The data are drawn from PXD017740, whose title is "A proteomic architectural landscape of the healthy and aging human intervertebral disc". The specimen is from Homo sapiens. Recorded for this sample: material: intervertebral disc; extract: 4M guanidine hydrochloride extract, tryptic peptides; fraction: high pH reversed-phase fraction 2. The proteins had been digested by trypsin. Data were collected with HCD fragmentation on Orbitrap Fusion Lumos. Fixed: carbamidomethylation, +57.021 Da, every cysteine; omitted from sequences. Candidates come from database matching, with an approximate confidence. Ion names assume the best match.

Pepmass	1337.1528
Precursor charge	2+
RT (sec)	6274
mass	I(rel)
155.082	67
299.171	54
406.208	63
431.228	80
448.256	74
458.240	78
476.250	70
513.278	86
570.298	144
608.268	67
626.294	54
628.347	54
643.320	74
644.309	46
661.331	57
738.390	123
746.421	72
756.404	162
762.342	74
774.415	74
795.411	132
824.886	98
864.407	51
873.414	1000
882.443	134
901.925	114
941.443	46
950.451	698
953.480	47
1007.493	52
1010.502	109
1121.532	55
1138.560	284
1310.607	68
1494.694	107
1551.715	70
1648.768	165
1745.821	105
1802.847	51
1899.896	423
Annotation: 873.414 y20++, 950.451 y22++, 1899.896 y22, 1138.560 y13, 1648.768 y19, 756.404 b8-H2O, 570.298 y6, 882.443 y10, 795.411 y9, 738.390 y8, 901.925 y21++, 1010.502 y12, 1494.694 y17, 1745.821 y20, 824.886 y19++, 513.278 y5, 458.240 b5-H2O, 774.415 b8, 448.256 a5, 643.320 b7-H2O, 746.421 a8, 476.250 b5, 1551.715 y18, 1310.607 y15, 155.082 int. PG, 406.208 int. PGPPG, 661.331 b7, 1121.532 y13-NH3, 299.171 int. GLQ, 1802.847 y21, 864.407 y20-H2O++, 953.480 y11, 644.309 b7-NH3, 941.443 y22-H2O++
Proposed sequence: GFTGLQGLPGPPGPSGDQGASGPAGPSGPR [confident, 99%]
Modifications: none
Chemical formula: C115H177N35O39
Intensity explained: 93%
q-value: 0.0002
Protein match: Collagen alpha-1(II) chain (COL2A1, P02458)
Residues: 1134-1163
Observed mass: 2672.291 Da
Residues whose order the peaks leave open: G1-L5, Q6-G7, P14-S15, G16-D17, P23-A24, P26-R30